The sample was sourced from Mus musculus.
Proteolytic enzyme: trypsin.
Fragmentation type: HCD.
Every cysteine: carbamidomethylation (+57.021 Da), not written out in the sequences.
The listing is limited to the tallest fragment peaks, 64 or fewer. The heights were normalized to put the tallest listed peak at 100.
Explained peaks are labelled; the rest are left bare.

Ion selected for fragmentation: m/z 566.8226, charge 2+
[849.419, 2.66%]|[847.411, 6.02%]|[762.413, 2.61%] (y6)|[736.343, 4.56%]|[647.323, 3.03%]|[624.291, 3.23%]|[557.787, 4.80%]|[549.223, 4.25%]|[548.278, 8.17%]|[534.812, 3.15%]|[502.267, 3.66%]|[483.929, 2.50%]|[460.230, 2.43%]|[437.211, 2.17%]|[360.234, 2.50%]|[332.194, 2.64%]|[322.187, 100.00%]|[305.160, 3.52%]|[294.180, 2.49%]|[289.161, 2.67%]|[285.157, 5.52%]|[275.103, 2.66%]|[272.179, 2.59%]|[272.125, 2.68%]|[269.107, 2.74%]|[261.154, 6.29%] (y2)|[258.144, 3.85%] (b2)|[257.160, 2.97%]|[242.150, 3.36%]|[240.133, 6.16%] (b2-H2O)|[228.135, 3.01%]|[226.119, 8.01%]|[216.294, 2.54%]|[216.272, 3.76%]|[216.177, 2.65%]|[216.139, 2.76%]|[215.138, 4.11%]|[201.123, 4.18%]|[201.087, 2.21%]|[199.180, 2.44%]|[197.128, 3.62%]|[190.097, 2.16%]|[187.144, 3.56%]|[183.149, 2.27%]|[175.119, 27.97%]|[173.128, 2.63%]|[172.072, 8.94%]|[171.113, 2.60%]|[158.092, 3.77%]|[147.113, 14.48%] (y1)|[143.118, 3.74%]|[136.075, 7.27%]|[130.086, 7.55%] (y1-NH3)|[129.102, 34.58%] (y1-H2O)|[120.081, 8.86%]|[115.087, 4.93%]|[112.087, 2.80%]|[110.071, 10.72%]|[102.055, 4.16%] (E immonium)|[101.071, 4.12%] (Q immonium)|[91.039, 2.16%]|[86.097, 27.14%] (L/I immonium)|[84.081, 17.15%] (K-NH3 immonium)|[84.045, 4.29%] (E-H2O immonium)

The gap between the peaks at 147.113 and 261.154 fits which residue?
With a residue mass of 114.043, asparagine (N) matches the gap of 114.041.

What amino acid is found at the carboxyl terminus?
K, lysine.

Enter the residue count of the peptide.
Residues: 9.

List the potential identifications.
  KEILQIM[Oxidation]NK (confident, 99%)

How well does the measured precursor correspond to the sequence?
A theoretical m/z of 566.8234 puts the error at -1.4 ppm.